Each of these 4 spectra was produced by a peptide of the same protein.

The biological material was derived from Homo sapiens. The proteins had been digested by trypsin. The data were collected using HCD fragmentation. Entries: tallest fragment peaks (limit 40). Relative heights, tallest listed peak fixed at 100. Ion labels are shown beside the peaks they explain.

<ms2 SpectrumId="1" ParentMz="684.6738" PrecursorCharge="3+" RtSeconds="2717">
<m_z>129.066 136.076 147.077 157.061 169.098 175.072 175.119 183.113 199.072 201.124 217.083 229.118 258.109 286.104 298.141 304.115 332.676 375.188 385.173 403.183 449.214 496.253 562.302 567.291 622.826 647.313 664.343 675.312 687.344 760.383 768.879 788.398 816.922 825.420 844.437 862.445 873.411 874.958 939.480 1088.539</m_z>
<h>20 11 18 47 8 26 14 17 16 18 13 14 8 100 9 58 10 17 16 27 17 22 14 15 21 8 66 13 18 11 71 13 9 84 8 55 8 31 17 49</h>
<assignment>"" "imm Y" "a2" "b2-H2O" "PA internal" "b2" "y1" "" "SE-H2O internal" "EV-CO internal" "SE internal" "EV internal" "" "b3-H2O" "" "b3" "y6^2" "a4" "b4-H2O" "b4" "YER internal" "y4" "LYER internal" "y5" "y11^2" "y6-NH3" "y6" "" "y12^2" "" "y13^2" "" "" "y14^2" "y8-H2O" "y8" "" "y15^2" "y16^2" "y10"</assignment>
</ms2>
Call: SSEVLYERPQ[+0.9840]PTPAFSSR
Confidence: 99%

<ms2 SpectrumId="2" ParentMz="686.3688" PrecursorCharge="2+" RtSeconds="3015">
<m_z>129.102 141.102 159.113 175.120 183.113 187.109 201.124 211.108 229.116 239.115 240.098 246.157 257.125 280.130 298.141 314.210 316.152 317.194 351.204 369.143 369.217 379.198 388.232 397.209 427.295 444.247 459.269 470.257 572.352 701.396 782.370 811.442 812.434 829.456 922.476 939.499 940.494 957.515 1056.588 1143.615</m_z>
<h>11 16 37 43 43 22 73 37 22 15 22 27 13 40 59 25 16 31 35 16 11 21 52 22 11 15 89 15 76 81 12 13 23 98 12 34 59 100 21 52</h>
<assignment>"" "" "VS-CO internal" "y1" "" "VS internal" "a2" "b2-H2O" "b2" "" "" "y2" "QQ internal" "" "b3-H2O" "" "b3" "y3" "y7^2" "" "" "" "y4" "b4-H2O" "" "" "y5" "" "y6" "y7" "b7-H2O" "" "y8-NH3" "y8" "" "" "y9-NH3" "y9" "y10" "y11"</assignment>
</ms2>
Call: EVSVQQQ[+0.9840]IAAAAR
Confidence: 99%

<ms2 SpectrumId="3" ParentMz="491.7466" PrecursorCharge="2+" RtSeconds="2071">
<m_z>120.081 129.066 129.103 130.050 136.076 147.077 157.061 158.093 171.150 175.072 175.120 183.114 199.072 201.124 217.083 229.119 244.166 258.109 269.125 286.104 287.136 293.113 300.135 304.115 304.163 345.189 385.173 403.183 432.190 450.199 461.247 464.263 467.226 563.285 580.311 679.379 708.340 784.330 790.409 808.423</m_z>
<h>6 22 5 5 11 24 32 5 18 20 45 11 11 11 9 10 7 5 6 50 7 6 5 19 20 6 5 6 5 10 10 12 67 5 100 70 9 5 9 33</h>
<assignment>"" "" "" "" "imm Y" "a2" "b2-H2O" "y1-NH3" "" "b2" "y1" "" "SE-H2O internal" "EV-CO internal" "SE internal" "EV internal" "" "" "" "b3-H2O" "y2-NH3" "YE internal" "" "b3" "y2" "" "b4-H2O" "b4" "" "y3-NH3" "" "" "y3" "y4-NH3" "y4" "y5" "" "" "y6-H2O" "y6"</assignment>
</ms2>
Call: SSEVLYER
Confidence: 99%

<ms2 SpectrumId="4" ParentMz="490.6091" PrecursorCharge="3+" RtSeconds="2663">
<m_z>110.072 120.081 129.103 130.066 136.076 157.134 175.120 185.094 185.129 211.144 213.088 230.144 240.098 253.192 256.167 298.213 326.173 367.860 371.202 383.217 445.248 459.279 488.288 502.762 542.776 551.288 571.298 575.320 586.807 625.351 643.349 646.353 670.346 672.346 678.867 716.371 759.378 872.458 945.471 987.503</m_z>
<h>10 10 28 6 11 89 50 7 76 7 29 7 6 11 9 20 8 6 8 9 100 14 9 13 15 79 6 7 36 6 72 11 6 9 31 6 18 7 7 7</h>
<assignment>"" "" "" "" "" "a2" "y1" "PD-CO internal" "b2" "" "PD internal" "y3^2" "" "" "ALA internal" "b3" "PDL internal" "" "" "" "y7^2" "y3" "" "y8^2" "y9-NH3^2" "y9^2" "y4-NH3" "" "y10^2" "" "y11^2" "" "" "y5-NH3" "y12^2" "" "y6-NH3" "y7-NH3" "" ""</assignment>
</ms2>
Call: LALAPDLSTEQRR
Confidence: 99%

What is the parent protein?
Coiled-coil domain-containing protein 120 (CCDC120, Q96HB5).

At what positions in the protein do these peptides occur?
EVSVQQQIAAAAR (118-130), LALAPDLSTEQRR (132-144), SSEVLYER (393-400), SSEVLYERPQPTPAFSSR (393-410).

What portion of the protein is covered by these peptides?
7%, that is 44 of 630 residues.